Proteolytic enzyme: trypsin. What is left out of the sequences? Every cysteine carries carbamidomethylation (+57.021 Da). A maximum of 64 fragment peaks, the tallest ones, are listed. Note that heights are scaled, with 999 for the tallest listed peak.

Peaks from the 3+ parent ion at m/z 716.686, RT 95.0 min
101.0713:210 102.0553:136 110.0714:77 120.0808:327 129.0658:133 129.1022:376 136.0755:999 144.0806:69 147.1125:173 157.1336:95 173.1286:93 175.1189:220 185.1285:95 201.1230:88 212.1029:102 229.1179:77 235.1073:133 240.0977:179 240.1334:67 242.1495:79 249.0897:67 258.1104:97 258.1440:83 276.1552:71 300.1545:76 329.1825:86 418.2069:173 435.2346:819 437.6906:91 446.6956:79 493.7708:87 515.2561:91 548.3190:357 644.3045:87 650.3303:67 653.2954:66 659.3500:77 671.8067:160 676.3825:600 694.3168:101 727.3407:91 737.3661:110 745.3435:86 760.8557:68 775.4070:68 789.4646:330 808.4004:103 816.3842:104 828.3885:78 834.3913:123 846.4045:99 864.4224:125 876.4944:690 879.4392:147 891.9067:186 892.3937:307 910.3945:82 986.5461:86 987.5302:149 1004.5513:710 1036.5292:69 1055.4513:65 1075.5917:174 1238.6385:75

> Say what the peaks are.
[(175.1189, "y(1)"), (435.2346, "y(3)"), (548.3190, "y(4)"), (676.3825, "y(5)"), (789.4646, "y(6)"), (876.4944, "y(7)"), (1004.5513, "y(8)"), (1075.5917, "y(9)"), (1238.6385, "y(10)"), (808.4004, "y(13)^2"), (258.1104, "b(2)"), (910.3945, "b(7)"), (418.2069, "y(3)-NH3"), (659.3500, "y(5)-NH3"), (986.5461, "y(8)-H2O"), (987.5302, "y(8)-NH3"), (493.7708, "y(8)-H2O^2"), (240.0977, "b(2)-H2O"), (515.2561, "b(4)-H2O"), (644.3045, "b(5)-H2O"), (745.3435, "b(6)-H2O"), (846.4045, "b(7)-CH4SO"), (892.3937, "b(7)-H2O"), (446.6956, "b(7)-H2O^2"), (1055.4513, "b(8)-H2O"), (102.0553, "a(1)"), (173.1286, "internal SL-CO"), (201.1230, "internal SL"), (235.1073, "internal YA"), (242.1495, "internal LQ"), (249.0897, "internal TM(ox)"), (329.1825, "internal QSL"), (101.0713, "immonium Q"), (120.0808, "immonium F"), (136.0755, "immonium Y")]

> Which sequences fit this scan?
EQKFETM(ox)YAQSLQIPYR [near certain]

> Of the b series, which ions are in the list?
b2 and b7.

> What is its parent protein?
ATP-dependent translocase ABCB1 (Abcb1a, P21447), residues 909 to 925.